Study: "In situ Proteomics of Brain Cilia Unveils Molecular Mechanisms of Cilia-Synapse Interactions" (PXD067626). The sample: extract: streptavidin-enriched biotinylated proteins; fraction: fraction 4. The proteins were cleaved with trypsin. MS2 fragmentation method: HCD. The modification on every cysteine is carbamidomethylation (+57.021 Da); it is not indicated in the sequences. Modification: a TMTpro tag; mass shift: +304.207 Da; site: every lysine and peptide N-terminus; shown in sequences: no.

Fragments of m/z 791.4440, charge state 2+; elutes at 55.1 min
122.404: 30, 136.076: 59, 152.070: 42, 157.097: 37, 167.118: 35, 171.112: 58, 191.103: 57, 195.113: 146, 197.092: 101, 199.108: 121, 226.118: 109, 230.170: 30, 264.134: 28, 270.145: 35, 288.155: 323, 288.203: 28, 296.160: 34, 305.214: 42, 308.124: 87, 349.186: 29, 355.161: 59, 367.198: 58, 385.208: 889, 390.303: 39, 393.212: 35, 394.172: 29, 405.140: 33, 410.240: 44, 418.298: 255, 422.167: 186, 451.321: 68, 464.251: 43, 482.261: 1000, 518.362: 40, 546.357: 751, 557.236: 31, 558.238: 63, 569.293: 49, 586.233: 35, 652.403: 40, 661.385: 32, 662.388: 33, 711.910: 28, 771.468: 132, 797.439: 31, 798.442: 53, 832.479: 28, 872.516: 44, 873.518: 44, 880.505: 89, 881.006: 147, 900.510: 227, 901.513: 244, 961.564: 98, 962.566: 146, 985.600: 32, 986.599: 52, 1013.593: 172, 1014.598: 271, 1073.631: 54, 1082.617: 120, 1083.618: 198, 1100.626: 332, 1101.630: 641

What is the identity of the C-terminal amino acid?
Alanine (A).

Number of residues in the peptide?
12 residues.

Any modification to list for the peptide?
No, none to report.

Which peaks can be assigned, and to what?
191.103 y2
288.155 y3
385.208 y4
482.261 y5
569.293 y6
418.298 b1
546.357 b2
771.468 b4
900.510 b5
1013.593 b6
1100.626 b7
270.145 y3-18
367.198 y4-18
464.251 y5-18
1082.617 b7-18
390.303 a1
518.362 a2
872.516 a5
985.600 a6
167.118 int PP-28
171.112 int PT-28
195.113 int PP
199.108 int PT
226.118 int QP
296.160 int PPT
355.161 int PQE
393.212 int PPPT
305.214 tag ion
873.518 a5 13C
901.513 b5 13C

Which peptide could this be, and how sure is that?
* LQPQEISPPPTA: 99%

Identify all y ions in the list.
y2, y3, y4, y5 and y6.

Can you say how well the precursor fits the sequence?
Calculated m/z 791.4440 implies an error of 0.0 ppm.

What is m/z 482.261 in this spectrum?
The peak at m/z 482.261 belongs to y5, i.e. the last 5 residues (PPPTA), charge 1+.